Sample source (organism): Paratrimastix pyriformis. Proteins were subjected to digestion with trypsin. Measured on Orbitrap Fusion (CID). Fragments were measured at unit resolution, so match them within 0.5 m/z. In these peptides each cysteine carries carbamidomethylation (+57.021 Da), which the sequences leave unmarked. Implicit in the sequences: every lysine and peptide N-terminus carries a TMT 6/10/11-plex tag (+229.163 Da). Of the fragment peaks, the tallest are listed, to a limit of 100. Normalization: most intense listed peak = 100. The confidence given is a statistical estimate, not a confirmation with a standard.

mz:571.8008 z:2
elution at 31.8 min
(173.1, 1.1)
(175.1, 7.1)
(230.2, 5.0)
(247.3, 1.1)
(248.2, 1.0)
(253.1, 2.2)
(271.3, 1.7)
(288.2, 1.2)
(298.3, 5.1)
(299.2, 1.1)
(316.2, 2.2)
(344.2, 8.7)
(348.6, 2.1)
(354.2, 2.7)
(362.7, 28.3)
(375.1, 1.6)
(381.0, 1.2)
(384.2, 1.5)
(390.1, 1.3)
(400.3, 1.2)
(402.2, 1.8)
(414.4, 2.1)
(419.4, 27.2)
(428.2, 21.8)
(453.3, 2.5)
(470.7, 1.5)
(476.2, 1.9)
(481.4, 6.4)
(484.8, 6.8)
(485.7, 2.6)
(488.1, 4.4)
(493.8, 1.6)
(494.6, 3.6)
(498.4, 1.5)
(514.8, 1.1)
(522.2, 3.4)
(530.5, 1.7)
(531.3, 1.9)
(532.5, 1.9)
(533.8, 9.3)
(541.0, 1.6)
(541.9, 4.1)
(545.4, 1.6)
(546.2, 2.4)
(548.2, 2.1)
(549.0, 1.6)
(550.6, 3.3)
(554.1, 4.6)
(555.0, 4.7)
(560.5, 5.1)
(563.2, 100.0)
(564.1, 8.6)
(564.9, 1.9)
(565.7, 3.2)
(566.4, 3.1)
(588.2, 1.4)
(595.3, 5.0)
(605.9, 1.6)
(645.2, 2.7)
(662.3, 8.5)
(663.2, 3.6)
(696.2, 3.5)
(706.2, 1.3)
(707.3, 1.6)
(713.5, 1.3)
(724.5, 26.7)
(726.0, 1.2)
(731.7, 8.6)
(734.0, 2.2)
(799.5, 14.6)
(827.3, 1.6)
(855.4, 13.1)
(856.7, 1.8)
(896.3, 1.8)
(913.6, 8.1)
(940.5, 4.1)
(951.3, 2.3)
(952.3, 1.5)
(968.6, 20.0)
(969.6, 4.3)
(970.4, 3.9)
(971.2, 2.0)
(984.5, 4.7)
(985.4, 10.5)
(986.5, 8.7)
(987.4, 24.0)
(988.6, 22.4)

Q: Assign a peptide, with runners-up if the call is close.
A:
  NHNEMLR [99%]

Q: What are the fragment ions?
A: {"563.2": "parent-18^2", "362.7": "b4^2", "419.4": "y3", "724.5": "b4", "428.2": "b5^2", "968.6": "b6", "799.5": "y6", "855.4": "b5", "344.2": "b1", "662.3": "y5", "175.1": "y1", "481.4": "b2", "595.3": "b3", "969.6": "b6 13C", "940.5": "a6", "663.2": "y5 13C", "453.3": "a2", "316.2": "a1", "548.2": "y4"}

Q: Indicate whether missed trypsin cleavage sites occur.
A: No missed sites.

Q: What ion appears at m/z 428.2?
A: The signal at m/z 428.2 is annotated b5^2: the first 5 residues (NHNEM), charge 2+.

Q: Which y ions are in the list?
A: y1, y3, y4, y5 and y6.